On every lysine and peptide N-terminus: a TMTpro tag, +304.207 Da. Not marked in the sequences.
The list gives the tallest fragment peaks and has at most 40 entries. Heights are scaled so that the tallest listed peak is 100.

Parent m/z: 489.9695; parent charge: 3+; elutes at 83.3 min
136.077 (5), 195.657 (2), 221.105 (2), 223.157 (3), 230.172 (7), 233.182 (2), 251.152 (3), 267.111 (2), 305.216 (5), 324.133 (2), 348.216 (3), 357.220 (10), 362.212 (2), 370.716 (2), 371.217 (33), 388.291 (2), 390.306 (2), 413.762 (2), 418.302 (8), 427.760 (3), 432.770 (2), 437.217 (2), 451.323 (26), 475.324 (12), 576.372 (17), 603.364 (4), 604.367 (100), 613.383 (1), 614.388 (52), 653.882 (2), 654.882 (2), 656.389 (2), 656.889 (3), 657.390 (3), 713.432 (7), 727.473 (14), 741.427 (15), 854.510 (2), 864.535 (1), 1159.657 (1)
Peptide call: LGEHLYK (very strong, 99%)
PTMs: only the fixed ones | Theoretical neutral mass: 1466.8742 Da | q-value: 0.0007 | Observed mass: 1466.887 Da
Ions assigned:
136.077 5 imm Y
195.657 2 none
221.105 2 none
223.157 3 HL-CO internal
230.172 7 none
233.182 2 none
251.152 3 HL internal
267.111 2 EH internal
305.216 5 cleaved tag
324.133 2 GEH internal
348.216 3 none
357.220 10 none
362.212 2 b4-H2O++
370.716 2 none
371.217 33 b4++
388.291 2 none
390.306 2 a1
413.762 2 none
418.302 8 b1
427.760 3 b5++
432.770 2 y4++
437.217 2 GEHL internal
451.323 26 y1
475.324 12 b2
576.372 17 a3
603.364 4 none
604.367 100 b3
613.383 1 none
614.388 52 y2
653.882 2 none
654.882 2 none
656.389 2 none
656.889 3 none
657.390 3 none
713.432 7 a4
727.473 14 y3
741.427 15 b4
854.510 2 b5
864.535 1 y4
1159.657 1 none

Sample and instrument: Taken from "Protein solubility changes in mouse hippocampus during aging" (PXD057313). organism=Mus musculus. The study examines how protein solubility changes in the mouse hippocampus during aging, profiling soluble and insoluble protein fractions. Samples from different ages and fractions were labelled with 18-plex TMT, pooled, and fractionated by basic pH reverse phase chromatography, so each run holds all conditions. Conditions of this sample: run type: fraction series; material: hippocampus; fraction: 8. Enzyme used for proteolysis: trypsin. Run on Orbitrap Exploris 480, fragmented with HCD.